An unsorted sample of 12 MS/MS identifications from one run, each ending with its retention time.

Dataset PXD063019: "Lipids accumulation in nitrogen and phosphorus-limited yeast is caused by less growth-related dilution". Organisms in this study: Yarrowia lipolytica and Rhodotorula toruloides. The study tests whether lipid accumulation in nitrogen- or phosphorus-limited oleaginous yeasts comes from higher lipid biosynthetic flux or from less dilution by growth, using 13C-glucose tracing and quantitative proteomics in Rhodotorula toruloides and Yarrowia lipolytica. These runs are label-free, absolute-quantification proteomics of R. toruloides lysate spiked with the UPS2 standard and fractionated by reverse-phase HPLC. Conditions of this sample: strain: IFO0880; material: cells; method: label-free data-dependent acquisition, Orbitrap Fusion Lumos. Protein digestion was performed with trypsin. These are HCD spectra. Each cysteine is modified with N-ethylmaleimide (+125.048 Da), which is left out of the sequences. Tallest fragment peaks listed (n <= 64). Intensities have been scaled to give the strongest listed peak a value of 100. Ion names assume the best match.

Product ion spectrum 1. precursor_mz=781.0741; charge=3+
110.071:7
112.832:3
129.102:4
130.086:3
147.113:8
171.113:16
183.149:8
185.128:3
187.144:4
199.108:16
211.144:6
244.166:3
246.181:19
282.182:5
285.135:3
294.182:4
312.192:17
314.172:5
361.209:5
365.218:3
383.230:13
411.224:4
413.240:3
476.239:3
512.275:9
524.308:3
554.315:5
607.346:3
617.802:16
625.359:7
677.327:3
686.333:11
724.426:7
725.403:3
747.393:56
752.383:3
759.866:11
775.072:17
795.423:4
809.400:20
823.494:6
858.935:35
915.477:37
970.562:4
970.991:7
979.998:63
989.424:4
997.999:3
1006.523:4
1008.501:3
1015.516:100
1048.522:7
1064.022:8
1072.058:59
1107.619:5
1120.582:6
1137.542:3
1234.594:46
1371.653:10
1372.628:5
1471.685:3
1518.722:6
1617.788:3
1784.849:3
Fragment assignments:
- 110.07: imm(H)
- 129.10: y1-H2O
- 130.09: y1-NH3
- 147.11: y1
- 171.11: a2
- 183.15: int PL-CO
- 185.13: int LA
- 199.11: b2
- 211.14: int PL
- 246.18: y2
- 282.18: int PLA
- 285.14: int FH
- 294.18: b3-H2O
- 312.19: b3
- 314.17: int LAE
- 361.21: y3
- 365.22: b4-H2O
- 383.23: b4
- 411.22: int PLAE
- 413.24: int AELV
- 476.24: y4
- 512.28: b5
- 524.31: int PLAEL
- 554.32: b10 2+
- 607.35: b6-H2O
- 617.80: y10 2+
- 625.36: b6
- 677.33: y11-H2O 2+
- 686.33: y11 2+
- 724.43: b7
- 747.39: y19 3+
- 752.38: y6
- 759.87: y12 2+
- 775.07: precursor-H2O 3+
- 795.42: b14 2+
- 809.40: y13 2+
- 823.49: b8
- 858.94: y14 2+
- 915.48: y15 2+
- 970.56: b9
- 970.99: y16-H2O 2+
- 980.00: y16 2+
- 1008.50: y8
- 1015.52: y17 2+
- 1048.52: b18 2+
- 1072.06: y18 2+
- 1107.62: b10
- 1120.58: y19 2+
- 1137.54: y9
- 1234.59: y10
- 1371.65: y11
- 1518.72: y12
- 1617.79: y13
Possible identities:
1) TPLAELVVFHPEQQYLDDVK (secure)
Eluted at 82.6 min

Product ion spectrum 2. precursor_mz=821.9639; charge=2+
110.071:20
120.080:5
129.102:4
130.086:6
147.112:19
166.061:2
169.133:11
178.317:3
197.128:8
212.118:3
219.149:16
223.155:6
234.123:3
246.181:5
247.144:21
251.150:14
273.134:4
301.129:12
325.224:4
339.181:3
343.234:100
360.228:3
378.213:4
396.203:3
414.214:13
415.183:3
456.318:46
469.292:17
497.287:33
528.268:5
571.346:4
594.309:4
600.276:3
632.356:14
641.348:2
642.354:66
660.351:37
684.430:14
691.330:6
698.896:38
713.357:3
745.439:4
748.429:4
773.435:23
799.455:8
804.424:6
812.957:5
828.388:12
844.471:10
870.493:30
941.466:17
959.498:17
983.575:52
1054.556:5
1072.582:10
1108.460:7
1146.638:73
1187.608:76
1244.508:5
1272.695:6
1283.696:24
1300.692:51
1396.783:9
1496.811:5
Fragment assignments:
- 110.07: imm(H)
- 120.08: imm(F)
- 129.10: y1-H2O
- 130.09: y1-NH3
- 147.11: y1
- 169.13: int PV-CO
- 197.13: int PV
- 219.15: a2
- 223.16: int LH-CO
- 246.18: y2
- 247.14: b2
- 251.15: int LH
- 273.13: int HY-CO
- 301.13: int HY
- 325.22: y3-H2O
- 343.23: y3
- 360.23: b3
- 414.21: int LHY
- 415.18: int ADLD
- 456.32: y4
- 469.29: a4
- 497.29: b4
- 571.35: y5
- 594.31: b10 2+
- 632.36: a5
- 642.35: y11 2+
- 660.35: b5
- 684.43: y6
- 698.90: y12 2+
- 745.44: a6
- 748.43: y13 2+
- 773.44: b6
- 799.46: y7
- 812.96: precursor-H2O 2+
- 844.47: b7
- 870.49: y8
- 959.50: b8
- 983.58: y9
- 1072.58: b9
- 1146.64: y10
- 1187.61: b10
- 1272.70: a11
- 1283.70: y11
- 1300.69: b11
- 1396.78: y12
- 1496.81: b13
Possible identities:
1) FVLHYIADLDIPVK (secure)
Eluted at 82.3 min

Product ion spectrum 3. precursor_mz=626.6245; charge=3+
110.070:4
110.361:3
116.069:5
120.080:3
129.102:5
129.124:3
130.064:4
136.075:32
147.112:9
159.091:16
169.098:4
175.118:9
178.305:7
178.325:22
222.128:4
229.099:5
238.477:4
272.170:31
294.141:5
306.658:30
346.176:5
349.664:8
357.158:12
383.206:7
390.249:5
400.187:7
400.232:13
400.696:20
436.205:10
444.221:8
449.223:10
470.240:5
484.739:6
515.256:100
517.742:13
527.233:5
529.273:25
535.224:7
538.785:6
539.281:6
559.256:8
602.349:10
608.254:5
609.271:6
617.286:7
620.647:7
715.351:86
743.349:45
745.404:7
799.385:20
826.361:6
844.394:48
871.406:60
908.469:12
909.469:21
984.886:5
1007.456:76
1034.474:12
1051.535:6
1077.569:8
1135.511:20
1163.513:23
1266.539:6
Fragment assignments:
- 136.08: imm(Y)
- 159.09: imm(W)
- 169.10: int AP
- 175.12: y1
- 229.10: int PM
- 272.17: y2
- 306.66: b6 2+
- 349.66: y5-NH3 2+
- 357.16: int PMQ
- 383.21: y3-NH3
- 400.23: y3
- 436.21: b8 2+
- 444.22: b4
- 515.26: b5
- 517.74: b9 2+
- 529.27: y4
- 559.26: y8-H2O 2+
- 715.35: y5
- 743.35: b7
- 844.39: y6
- 871.41: b8
- 1007.46: y7
- 1034.47: b9
- 1135.51: y8
- 1163.51: b10
Possible identities:
1) RSAEAPMQYEWEQPR (secure)
Eluted at 44.1 min

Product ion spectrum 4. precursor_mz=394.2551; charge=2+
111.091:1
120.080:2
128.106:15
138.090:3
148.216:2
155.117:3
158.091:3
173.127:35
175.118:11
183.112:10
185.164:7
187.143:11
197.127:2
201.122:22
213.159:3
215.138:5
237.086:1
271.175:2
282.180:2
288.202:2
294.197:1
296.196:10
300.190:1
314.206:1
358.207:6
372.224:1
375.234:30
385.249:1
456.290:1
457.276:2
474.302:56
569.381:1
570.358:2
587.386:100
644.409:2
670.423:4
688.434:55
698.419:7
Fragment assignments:
- 158.09: y1-NH3
- 173.13: a2
- 175.12: y1
- 183.11: b2-H2O
- 185.16: int LV-CO
- 187.14: int TL-CO
- 197.13: int TL-H2O
- 201.12: b2
- 213.16: int LV
- 215.14: int TL
- 271.18: y2-NH3
- 282.18: int LVS-H2O
- 288.20: y2
- 294.20: y5 2+
- 296.20: b3-H2O
- 300.19: int LVS
- 314.21: b3
- 358.21: y3-NH3
- 375.23: y3
- 385.25: precursor-H2O 2+
- 456.29: y4-H2O
- 457.28: y4-NH3
- 474.30: y4
- 569.38: y5-H2O
- 570.36: y5-NH3
- 587.39: y5
- 670.42: y6-H2O
- 688.43: y6
Possible identities:
1) VTLVSLR (secure)
Eluted at 49.7 min

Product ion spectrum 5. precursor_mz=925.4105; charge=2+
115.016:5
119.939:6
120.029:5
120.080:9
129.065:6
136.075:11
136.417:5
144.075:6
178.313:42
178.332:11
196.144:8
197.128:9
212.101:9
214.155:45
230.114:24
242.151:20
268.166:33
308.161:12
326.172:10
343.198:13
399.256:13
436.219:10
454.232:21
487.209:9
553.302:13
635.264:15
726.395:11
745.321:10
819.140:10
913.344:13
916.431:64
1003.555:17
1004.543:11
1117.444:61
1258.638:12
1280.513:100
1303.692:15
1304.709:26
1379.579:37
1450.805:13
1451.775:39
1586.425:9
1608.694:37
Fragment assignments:
- 120.08: imm(F)
- 136.08: imm(Y)
- 214.16: a2
- 230.11: int TQ
- 242.15: b2
- 326.17: b3-NH3
- 343.20: b3
- 454.23: b4-NH3
- 553.30: b5-NH3
- 635.26: y4
- 745.32: y11-H2O 2+
- 913.34: y6
- 916.43: precursor-H2O 2+
- 1117.44: y8
- 1280.51: y9
- 1379.58: y10
- 1608.69: y12
Possible identities:
1) QITQVYGFYDECMK (secure)
Eluted at 73.0 min

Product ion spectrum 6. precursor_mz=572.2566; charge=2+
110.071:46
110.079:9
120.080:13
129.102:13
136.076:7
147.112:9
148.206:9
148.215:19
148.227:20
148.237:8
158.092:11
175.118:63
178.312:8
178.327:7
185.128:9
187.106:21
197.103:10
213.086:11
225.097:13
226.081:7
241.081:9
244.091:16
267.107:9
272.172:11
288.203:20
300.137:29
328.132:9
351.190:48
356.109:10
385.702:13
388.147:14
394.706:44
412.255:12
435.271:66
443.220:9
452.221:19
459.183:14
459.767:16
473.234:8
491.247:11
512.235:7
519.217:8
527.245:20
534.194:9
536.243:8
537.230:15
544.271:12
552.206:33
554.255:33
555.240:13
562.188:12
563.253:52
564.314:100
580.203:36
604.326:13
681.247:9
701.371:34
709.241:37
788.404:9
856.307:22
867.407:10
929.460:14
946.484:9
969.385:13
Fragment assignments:
- 110.07: imm(H)
- 120.08: imm(F)
- 158.09: y1-NH3
- 175.12: y1
- 197.10: int SH-CO
- 213.09: a2
- 225.10: int SH
- 241.08: b2
- 267.11: int HE
- 288.20: y2
- 351.19: y5 2+
- 356.11: b3
- 385.70: y6-H2O 2+
- 394.71: y6 2+
- 435.27: y3
- 443.22: y7-H2O 2+
- 452.22: y7 2+
- 552.21: a5
- 562.19: b5-H2O
- 563.25: precursor-H2O 2+
- 564.31: y4
- 580.20: b5
- 681.25: a6
- 701.37: y5
- 709.24: b6
- 788.40: y6
- 856.31: b7
- 969.39: b8
Possible identities:
1) [-17.0265]-QEDSHEFLR (secure)
Eluted at 38.8 min

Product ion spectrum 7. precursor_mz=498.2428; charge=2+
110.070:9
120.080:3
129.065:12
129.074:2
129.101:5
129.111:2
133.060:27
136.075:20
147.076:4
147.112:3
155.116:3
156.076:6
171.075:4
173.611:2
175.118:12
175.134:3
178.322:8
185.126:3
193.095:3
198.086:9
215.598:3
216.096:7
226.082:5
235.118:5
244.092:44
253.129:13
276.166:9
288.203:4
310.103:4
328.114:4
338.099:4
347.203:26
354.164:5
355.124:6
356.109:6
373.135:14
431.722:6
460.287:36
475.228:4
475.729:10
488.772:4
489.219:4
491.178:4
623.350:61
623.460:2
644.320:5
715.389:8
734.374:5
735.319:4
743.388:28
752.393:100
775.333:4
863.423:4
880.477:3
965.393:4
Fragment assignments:
- 136.08: imm(Y)
- 175.12: y1
- 185.13: int LA
- 216.10: a2
- 226.08: b2-H2O
- 244.09: b2
- 276.17: y2
- 347.20: y3
- 355.12: b3-H2O
- 356.11: b3-NH3
- 373.14: b3
- 460.29: y4
- 623.35: y5
- 734.37: y6-H2O
- 752.39: y6
- 863.42: y7-H2O
Possible identities:
1) NEEYLATR (secure)
Eluted at 31.5 min

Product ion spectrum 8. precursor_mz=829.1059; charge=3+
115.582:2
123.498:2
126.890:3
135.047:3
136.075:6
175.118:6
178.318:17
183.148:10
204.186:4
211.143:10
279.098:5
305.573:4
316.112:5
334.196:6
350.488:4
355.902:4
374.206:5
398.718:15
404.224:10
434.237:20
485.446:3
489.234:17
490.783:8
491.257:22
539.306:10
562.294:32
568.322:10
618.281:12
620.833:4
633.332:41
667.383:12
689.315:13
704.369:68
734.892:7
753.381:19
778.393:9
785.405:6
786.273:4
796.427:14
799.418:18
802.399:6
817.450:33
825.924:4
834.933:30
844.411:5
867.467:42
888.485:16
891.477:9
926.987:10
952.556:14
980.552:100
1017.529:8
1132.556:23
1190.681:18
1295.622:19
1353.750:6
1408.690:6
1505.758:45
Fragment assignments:
- 136.08: imm(Y)
- 175.12: y1
- 183.15: int LP-CO
- 211.14: int LP
- 279.10: int YD
- 316.11: int DEA
- 334.20: b7 2+
- 374.21: int PLY
- 398.72: b8 2+
- 404.22: y3
- 434.24: b9 2+
- 489.23: int PLYD
- 490.78: b10 2+
- 491.26: y4
- 539.31: b11 2+
- 562.29: y5
- 568.32: b6
- 633.33: y6
- 667.38: b7
- 689.32: int PLYDEA
- 704.37: y7
- 734.89: b14 2+
- 753.38: y14 2+
- 796.43: b8
- 799.42: b15 2+
- 817.45: y8
- 825.92: b16-H2O 2+
- 834.93: b16 2+
- 867.47: b9
- 888.49: y9
- 891.48: b17 2+
- 926.99: b18 2+
- 952.56: a10
- 980.55: b10
- 1017.53: y10
- 1132.56: y11
- 1190.68: b12
- 1295.62: y12
- 1353.75: b13
- 1408.69: y13
- 1505.76: y14
Possible identities:
1) RVSGPAVEALPLYDEAIAAASTQR (secure)
Eluted at 79.7 min

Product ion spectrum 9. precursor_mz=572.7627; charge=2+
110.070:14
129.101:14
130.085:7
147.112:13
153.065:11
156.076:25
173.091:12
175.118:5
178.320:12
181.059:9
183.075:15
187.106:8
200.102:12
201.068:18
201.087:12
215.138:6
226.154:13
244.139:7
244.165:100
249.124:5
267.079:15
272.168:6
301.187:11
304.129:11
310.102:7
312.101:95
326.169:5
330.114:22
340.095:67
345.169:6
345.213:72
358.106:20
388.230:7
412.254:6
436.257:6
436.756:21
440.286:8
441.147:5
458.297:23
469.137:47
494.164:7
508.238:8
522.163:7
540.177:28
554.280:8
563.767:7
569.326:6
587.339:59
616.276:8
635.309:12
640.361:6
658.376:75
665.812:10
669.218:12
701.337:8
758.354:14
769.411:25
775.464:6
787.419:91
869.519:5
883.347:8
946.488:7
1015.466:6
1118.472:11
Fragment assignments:
- 129.10: y1-H2O
- 130.09: y1-NH3
- 147.11: y1
- 173.09: int EA-CO
- 183.08: int EA-H2O
- 201.09: int EA
- 215.14: int IT
- 226.15: y2-H2O
- 244.17: y2
- 330.11: a2
- 340.10: b2-H2O
- 345.21: y3
- 358.11: b2
- 440.29: y4-H2O
- 458.30: y4
- 469.14: b3-H2O
- 508.24: y8 2+
- 540.18: b4-H2O
- 569.33: y5-H2O
- 587.34: y5
- 640.36: y6-H2O
- 658.38: y6
- 669.22: b5-H2O
- 769.41: y7-H2O
- 787.42: y7
- 883.35: b7-H2O
- 1015.47: y8
Possible identities:
1) ECEAEITPK (secure)
Eluted at 39.2 min

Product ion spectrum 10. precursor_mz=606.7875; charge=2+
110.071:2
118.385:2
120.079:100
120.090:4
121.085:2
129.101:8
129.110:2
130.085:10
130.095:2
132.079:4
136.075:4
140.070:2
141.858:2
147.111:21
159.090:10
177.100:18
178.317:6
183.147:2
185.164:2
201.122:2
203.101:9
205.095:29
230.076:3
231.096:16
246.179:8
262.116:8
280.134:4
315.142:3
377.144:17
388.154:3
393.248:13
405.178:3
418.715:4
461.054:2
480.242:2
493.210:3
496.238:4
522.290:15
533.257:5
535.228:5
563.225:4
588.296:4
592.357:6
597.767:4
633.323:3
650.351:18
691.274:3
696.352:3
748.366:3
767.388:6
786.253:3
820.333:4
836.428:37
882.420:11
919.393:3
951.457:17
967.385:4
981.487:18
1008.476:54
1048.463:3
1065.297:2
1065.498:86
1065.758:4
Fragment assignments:
- 120.08: imm(F)
- 129.10: y1-H2O
- 130.09: y1-NH3
- 147.11: y1
- 159.09: imm(W)
- 177.10: a2
- 205.10: b2
- 230.08: int GGD
- 246.18: y2
- 262.12: b3
- 315.14: int WQ
- 377.14: b4
- 393.25: y3
- 405.18: int QEF
- 418.72: y6 2+
- 496.24: y8-NH3 2+
- 522.29: y4
- 533.26: y9 2+
- 535.23: a5
- 563.23: b5
- 633.32: y5-NH3
- 650.35: y5
- 691.27: b6
- 820.33: b7
- 836.43: y6
- 951.46: y7
- 967.39: b8
- 1008.48: y8
- 1048.46: b9-H2O
- 1065.50: y9
Possible identities:
1) FGGDWQEFVK (secure)
Eluted at 66.8 min

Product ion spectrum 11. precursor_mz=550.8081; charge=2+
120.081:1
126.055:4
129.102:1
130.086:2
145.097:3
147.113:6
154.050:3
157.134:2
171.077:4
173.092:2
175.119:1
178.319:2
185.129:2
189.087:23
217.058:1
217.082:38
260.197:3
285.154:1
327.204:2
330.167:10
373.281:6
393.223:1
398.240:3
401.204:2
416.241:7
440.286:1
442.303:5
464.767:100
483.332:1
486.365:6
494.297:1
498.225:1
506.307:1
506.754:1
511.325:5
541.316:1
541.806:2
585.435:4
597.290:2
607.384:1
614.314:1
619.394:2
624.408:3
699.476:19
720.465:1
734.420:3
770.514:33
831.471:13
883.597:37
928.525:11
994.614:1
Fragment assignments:
- 120.08: imm(F)
- 145.10: a2
- 173.09: b2
- 175.12: y1
- 393.22: y3
- 416.24: y7 2+
- 464.77: y8 2+
- 506.31: y4
- 541.81: precursor-H2O 2+
- 619.39: y5
- 734.42: y6
- 831.47: y7
- 928.53: y8
Possible identities:
1) ATPPDLLAFR (secure)
Another precursor seems to contribute: SELANVILIK (2+), giving y1 147.11, b2 217.08, y2 260.20, b3 330.17, y3 373.28, b4 401.20, y4 486.37, y5 585.44, b6 614.31, y6 699.48, y7 770.51, y8 883.60
Eluted at 68.2 min

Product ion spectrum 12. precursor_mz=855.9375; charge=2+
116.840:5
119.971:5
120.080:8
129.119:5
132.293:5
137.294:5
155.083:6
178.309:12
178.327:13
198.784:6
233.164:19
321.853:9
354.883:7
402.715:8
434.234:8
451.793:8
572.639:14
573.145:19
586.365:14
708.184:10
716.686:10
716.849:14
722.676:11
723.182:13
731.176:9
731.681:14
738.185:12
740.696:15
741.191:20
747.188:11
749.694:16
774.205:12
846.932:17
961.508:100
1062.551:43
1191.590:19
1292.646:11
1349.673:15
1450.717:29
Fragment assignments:
- 120.08: imm(F)
- 233.16: a2
- 586.37: y5
- 716.85: y13-H2O 2+
- 846.93: precursor-H2O 2+
- 961.51: y8
- 1062.55: y9
- 1191.59: y10
- 1292.65: y11
- 1349.67: y12
- 1450.72: y13
Possible identities:
1) IFTGTETPYDANIIR (secure)
Eluted at 63.2 min